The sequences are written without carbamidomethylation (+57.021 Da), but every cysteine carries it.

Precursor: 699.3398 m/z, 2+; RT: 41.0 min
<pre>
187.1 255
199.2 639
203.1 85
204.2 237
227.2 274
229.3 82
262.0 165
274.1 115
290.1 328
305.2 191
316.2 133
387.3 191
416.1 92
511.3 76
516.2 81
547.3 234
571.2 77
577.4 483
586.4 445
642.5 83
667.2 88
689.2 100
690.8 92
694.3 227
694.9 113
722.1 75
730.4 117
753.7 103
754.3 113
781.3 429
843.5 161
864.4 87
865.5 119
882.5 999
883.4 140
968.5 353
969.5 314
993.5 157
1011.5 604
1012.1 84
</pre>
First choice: LLCETSFNQTGK
Confidence: 99%
Close rivals: nothing close
Calculated monoisotopic mass: 1396.6657 Da
Precursor error: -0.4 ppm
Backbone bonds with an ion: 8 of 11
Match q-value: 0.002
Protein's organism: Mus musculus
Measured neutral mass: 1396.665 Da
Order not shown by the fragments: N8-Q9, G11-K12
Marked peaks: 204.2 y(2) | 305.2 y(3) | 547.3 y(5) | 694.3 y(6) | 781.3 y(7) | 882.5 y(8) | 1011.5 y(9) | 586.4 y(10)++ | 227.2 b(2) | 387.3 b(3) | 516.2 b(4) | 187.1 y(2)-NH3 | 864.4 y(8)-H2O | 993.5 y(9)-H2O | 577.4 y(10)-H2O++ | 199.2 a(2) | 883.4 y(8) isotope

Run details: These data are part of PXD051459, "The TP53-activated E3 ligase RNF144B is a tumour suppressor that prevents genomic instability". Derived from Mus musculus. Conditions of this sample: material: oncogene-expressing (E1A, HRas G12V) mouse embryonic fibroblasts; genotype: control shRNA (Renilla); medium: DMEM with 10% FBS. Digest: trypsin. Setup: Orbitrap Eclipse, HCD. Fragments were measured at unit resolution, so match them within 0.5 m/z.